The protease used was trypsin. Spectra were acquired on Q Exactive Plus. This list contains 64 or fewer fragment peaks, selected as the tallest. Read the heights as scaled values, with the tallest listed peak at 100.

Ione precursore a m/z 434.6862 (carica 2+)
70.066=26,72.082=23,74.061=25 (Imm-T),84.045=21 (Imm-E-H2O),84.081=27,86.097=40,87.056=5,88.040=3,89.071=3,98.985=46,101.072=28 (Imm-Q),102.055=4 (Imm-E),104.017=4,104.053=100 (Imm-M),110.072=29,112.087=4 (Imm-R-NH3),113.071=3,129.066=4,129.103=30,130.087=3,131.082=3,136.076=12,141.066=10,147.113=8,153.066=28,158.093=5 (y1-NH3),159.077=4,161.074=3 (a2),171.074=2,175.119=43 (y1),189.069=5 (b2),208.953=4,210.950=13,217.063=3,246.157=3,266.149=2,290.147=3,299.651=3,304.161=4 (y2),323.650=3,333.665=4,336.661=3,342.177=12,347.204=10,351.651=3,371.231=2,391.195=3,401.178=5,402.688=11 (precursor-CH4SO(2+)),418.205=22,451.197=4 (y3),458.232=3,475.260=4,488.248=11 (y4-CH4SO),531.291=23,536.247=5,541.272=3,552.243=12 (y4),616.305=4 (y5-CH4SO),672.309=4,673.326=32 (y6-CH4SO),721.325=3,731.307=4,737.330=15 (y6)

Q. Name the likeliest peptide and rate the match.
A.
- MGQTM(ox)ER | very high, 99%

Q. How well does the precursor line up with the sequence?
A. Calculation gives m/z 434.6862, hence an error of 0.0 ppm.

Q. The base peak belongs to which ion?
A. The identity of the m/z 104.053 peak is Imm-M: the immonium ion of methionine.

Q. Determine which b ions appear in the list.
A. b2.